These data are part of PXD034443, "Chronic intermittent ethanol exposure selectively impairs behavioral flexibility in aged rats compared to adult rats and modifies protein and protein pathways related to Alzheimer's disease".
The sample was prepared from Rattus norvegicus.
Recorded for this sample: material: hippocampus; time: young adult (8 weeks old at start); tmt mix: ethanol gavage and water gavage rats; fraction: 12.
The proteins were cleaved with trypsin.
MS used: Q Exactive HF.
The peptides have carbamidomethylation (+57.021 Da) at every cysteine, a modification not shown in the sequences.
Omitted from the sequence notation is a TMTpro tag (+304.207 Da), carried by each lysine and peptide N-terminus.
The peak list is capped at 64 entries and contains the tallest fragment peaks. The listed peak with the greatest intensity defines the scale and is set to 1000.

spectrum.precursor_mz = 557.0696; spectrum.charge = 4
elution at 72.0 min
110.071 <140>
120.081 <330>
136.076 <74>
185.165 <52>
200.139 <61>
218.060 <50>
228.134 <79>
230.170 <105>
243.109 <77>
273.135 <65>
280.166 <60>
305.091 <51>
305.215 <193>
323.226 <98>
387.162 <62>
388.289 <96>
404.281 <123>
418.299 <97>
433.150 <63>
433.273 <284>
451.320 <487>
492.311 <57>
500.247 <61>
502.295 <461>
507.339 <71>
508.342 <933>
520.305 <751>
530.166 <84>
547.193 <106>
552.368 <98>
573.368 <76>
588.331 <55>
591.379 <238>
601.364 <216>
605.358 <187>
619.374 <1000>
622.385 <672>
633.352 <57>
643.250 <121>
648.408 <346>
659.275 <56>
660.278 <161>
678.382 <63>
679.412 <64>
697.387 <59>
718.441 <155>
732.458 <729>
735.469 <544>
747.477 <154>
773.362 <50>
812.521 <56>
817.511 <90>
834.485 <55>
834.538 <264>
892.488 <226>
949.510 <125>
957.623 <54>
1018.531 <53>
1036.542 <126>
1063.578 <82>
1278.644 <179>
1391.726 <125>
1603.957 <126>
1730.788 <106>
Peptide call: QSVLCGSQNIVLNGK (99%)
PTMs: only the fixed ones | Theoretical neutral mass: 2224.2495 Da | Precursor error: -0.1 ppm | Intensity explained: 72% | Cleavages seen: 13 of 14 | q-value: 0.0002 | Species: Rattus norvegicus | Precursor neutral mass: 2224.249 Da | Order taken from the database: Q8-N9
Assignments: 619.374 [b3], 508.342 [y2], 520.305 [b2], 732.458 [b4], 622.385 [y3], 735.469 [y4], 451.320 [y1], 502.295 [b2-H2O], 433.273 [b1], 834.538 [y5], 591.379 [a3], 892.488 [b5], 601.364 [b3-H2O], 305.215 [intact tag], 605.358 [y3-NH3], 1278.644 [b9], 718.441 [y4-NH3], 1036.542 [b7], 1391.726 [b10], 949.510 [b6], 817.511 [y5-NH3], 228.134 [internal NI], 243.109 [internal QN], 433.150 [internal CGSQ], 387.162 [internal GSQN], 200.139 [internal NI-CO], 492.311 [a2], 1018.531 [b7-H2O], 305.091 [internal CGS], 218.060 [internal CG]